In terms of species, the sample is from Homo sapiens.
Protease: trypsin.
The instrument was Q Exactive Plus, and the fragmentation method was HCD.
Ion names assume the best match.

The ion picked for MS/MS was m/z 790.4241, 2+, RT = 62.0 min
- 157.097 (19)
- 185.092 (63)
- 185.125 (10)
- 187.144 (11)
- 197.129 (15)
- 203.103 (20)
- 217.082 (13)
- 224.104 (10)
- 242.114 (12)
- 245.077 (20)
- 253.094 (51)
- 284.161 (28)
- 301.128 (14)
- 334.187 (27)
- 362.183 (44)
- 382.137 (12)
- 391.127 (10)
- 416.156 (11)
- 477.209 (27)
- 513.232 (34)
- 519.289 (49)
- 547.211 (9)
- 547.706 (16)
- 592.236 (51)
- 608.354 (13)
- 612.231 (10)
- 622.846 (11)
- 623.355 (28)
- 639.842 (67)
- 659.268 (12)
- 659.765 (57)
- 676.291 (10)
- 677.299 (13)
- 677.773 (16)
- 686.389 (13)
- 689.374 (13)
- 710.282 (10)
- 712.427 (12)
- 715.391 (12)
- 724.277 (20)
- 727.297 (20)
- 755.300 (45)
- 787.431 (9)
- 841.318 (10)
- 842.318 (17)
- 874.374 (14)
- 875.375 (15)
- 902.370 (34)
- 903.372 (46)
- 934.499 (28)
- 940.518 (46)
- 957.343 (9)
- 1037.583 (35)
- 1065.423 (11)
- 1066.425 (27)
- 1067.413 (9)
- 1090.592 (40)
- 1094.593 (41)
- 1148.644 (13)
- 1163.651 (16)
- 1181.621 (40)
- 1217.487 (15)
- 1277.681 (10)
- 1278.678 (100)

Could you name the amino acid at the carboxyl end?
Arginine, written R.

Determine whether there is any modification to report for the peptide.
Yes - a heavy SILAC label on R15.

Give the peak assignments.
185.09: b2-H2O; 203.10: b2; 224.10: internal-PSG-H2O; 242.11: internal-PSG; 284.16: b3-H2O; 519.29: y9 2+; 639.84: y12 2+; 689.37: y13 2+; 712.43: y6; 940.52: y8; 1094.59: y10; 1181.62: y11; 1278.68: y12

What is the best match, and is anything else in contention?
1) TTVPSGPPMTAILER(+10) (99%)

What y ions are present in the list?
y6, y8, y9, y10, y11, y12 and y13.

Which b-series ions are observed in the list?
b2.

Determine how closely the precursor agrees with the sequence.
The computed m/z is 790.4230; the error is therefore +1.4 ppm.